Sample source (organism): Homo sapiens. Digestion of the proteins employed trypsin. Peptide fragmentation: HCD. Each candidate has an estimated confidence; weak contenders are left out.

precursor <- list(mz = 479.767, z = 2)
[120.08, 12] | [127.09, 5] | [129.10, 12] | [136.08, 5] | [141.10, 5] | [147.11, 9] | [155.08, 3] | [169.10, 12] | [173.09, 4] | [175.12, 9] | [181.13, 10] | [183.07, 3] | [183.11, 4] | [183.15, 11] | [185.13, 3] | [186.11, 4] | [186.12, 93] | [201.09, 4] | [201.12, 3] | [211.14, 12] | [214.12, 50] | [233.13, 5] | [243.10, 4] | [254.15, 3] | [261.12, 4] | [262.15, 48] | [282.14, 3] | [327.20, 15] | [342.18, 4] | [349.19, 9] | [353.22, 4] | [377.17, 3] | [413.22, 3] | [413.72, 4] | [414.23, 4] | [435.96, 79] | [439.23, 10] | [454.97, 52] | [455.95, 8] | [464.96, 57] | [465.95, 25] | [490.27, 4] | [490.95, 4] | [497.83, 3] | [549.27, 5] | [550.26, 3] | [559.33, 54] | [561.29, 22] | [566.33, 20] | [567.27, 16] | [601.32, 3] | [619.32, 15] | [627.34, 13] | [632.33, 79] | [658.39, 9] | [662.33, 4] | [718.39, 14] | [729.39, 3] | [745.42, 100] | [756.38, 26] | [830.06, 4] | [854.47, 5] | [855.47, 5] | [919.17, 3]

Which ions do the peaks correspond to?
- y1, 175.12
- IA internal, 185.13
- a2, 186.12
- b2, 214.12
- y2, 262.15
- b3, 327.20
- y3, 377.17
- y5, 561.29
- y6, 632.33
- y7, 745.42

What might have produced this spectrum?
NVIAALN[Deamidated]SR (confidence 99%)